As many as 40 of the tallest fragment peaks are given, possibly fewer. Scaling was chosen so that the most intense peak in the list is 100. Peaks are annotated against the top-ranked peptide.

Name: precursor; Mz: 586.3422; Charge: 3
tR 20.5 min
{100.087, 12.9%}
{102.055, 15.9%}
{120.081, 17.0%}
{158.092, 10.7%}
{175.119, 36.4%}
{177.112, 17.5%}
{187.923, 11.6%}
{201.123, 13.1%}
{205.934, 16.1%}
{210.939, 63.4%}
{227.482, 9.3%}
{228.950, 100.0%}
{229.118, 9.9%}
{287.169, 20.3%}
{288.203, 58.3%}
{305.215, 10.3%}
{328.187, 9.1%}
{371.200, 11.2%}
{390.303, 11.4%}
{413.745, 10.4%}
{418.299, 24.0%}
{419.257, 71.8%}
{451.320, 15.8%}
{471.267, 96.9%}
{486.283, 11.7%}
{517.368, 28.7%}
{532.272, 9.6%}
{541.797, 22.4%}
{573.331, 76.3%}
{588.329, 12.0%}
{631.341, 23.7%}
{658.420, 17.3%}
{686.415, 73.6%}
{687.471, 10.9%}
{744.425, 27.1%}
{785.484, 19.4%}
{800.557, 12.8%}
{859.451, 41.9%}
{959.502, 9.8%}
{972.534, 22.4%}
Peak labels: [(102.055, "imm(E)"), (158.092, "y1-NH3"), (175.119, "y1"), (201.123, "int(LD-CO)"), (229.118, "int(LD)"), (288.203, "y2"), (305.215, "cleaved tag"), (328.187, "int(VLD)"), (419.257, "b1"), (532.272, "y4"), (573.331, "b3"), (631.341, "y5"), (658.420, "a4"), (686.415, "b4"), (744.425, "y6"), (785.484, "b5"), (859.451, "y7"), (972.534, "y8")]
Likeliest peptide: [TMTpro]-NPGLVLDIVEDLR
Est. probability: 99%
Modified residues: a TMTpro tag on the N-terminus | Formula: C72[13C]7H134N18[15N]2O24 | Theoretical neutral mass: 1756.0055 Da | Matched intensity: 50% | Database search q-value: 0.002 | From protein: Deoxyhypusine synthase (Dhps, Q3TXU5) | Residues: 252-264 | Measured neutral mass: 1756.005 Da | Order taken from the database: P2-G3, E10-D11

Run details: Species sampled: Mus musculus. Conditions of this sample: material: hematopoietic progenitor cells; extract: total proteome; mixed genotypes: Csnk1a1 wild type, heterozygous floxed, haploinsufficient, E98V mutant; fraction: 28. The digesting enzyme was trypsin. Setup: Orbitrap Exploris 480, HCD.